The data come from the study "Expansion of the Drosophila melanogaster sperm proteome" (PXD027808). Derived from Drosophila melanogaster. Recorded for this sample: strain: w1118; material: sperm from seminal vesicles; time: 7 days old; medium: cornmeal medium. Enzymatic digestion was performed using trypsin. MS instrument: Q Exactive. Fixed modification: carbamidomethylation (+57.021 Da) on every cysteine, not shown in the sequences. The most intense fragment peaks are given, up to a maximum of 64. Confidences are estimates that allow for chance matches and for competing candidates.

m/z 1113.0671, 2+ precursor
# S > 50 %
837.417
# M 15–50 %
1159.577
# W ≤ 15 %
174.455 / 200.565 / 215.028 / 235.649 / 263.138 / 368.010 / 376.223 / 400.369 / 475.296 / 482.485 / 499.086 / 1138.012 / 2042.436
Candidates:
1. YVIVYVQSNPPQPPPQQDR (prob. 90%)
PTMs: none | Mass error: -3.6 ppm | Share of listed intensity explained: 71% | Bond coverage: 5 of 18 | From protein: Terribly reduced optic lobes, isoform BD (trol, A0ACD4DAU3) | Residues: 2869-2887 | Organism: Drosophila melanogaster | Order not fixed by the main ion series: Y1-V2, Y5-N9, P10-Q12, P13-R19
Fragment ions: b(2) (263.138) | b(3) (376.223) | b(4) (475.296) | y(7) (837.417) | y(10) (1159.577)